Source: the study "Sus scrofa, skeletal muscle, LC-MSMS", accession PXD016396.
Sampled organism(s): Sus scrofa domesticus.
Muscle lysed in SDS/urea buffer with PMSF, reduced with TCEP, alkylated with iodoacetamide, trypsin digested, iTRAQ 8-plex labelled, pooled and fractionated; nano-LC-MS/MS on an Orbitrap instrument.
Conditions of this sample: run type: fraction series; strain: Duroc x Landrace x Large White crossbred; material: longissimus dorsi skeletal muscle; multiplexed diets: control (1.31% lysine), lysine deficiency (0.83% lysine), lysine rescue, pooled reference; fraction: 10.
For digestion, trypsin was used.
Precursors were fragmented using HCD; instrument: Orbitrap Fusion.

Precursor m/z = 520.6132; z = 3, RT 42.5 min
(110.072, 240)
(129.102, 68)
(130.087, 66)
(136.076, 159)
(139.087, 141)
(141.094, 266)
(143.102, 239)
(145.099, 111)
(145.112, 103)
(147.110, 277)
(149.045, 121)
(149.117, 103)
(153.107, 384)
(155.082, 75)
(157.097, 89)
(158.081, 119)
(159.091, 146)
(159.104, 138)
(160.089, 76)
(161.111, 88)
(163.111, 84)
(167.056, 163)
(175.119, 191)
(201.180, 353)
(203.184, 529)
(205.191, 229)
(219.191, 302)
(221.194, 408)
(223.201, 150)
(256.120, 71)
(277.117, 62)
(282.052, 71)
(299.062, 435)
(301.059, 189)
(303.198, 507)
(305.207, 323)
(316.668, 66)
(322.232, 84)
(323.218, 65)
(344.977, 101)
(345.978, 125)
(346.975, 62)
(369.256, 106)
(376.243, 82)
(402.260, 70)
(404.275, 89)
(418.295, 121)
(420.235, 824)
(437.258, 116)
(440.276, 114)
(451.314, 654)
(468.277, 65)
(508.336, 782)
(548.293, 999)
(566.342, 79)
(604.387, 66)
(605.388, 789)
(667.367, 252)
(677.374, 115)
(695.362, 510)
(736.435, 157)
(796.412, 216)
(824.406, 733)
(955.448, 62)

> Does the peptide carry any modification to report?
Yes, the following: an iTRAQ 8-plex tag on the N-terminus and an iTRAQ 8-plex tag on K8.

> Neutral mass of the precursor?
The neutral mass is 1558.818 Da, from (m/z − 1.00728) × 3.

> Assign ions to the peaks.
| m/z | ion |
|---|---|
| 548.29 | b2 |
| 420.24 | b1 |
| 605.39 | y3 |
| 508.34 | y2 |
| 824.41 | b4 |
| 451.31 | y1 |
| 695.36 | b3 |
| 303.20 | y3++ |
| 667.37 | a3 |
| 796.41 | a4 |
| 736.44 | y4 |
| 155.08 | int(PG) |
| 955.45 | b5 |
| 277.12 | int(FE) |

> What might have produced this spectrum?
(+304.21)-DQFEMPGK(+304.21) (confidence 0.99)

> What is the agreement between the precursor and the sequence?
The expected m/z is 520.6164, making the error -6.2 ppm.

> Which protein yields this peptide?
Titin (A0A480SN35), residues 26783 to 26790 (not unique: other genes encoding it, 18).

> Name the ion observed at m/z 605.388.
m/z 605.388 is assigned as y3, that is, the last 3 residues (PGK), charge 1+.